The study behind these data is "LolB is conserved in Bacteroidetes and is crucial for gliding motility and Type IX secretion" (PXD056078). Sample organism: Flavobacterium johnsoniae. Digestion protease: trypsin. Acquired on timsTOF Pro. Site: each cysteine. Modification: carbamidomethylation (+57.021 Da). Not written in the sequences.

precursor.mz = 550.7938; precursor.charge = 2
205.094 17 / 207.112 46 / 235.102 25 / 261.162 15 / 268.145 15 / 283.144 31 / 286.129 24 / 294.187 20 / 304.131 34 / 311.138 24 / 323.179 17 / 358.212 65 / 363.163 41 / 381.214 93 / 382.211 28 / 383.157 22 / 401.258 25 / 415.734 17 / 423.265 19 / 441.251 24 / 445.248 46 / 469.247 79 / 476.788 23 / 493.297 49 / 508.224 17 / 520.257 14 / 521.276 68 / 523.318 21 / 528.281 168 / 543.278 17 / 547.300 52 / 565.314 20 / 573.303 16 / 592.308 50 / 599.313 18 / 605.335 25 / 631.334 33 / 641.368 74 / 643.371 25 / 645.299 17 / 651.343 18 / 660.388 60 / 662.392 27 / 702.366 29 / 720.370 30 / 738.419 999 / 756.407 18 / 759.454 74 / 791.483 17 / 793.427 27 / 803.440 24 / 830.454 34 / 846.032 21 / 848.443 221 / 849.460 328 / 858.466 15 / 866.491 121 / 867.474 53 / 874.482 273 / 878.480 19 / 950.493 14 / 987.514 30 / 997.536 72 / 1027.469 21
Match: SFQPLFYAK, confident
Mods: none
Share of listed intensity explained: 51%
Taxon: Flavobacterium johnsoniae
Stretches of unproven order: S1-Q3, Y7-K9
Identified fragments: y3 381.214; y4 528.281; y5 641.368; y6 738.419; b3 363.163; b5 573.303; b6 720.370; y7-NH3 849.460; b6-H2O 702.366; a2 207.112; int LF 261.162; int FY-CO 283.144; int FY 311.138; int PLF 358.212; int PLFY 521.276
Likely also present: NIDVILMQR, 2+, precursor 551.30. Ions: y4 547.300; y5 660.388; y6 759.454; y7 874.482